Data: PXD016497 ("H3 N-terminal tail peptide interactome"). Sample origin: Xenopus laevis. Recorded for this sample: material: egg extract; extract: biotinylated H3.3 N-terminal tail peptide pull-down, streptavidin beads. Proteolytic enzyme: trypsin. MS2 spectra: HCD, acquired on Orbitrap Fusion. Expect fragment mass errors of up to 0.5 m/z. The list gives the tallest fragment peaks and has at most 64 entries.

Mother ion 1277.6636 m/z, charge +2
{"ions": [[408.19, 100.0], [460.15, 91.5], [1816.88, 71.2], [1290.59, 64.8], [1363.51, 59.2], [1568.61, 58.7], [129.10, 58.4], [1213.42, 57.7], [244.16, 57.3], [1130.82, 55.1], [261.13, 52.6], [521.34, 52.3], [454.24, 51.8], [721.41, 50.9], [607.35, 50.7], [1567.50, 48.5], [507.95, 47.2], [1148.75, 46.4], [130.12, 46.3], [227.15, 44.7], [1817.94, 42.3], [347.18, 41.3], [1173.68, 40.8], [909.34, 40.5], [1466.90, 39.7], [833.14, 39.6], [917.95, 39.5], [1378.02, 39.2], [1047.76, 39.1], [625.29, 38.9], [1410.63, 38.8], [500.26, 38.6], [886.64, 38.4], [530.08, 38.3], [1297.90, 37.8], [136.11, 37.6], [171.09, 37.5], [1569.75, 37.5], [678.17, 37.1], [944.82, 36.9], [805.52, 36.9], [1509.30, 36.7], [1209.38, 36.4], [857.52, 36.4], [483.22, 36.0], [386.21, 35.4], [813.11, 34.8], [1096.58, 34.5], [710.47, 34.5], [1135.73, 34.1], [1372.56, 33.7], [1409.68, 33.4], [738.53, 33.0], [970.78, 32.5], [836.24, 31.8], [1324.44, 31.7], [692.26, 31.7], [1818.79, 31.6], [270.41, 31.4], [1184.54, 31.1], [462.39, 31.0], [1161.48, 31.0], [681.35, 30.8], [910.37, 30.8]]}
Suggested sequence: AVGFSYIPNNKDEDGLISLIFNK
Certainty: probable, 90%
Alternatives: none found
Elemental formula: C117H180N28O36
Error: +0.4 ppm
Cleavages seen: 8 of 22
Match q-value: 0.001
Interpreted peaks:
y2 +NK	261.13
y3 +F	408.19
y4 +I	521.34
y6 +SL	721.41
y12	1363.51
y16	1816.88
b2 +AV	171.09
b6	625.29
y1-H2O	129.10
b6-H2O	607.35
a4	347.18
imm. Y	136.11
y16 13C	1817.94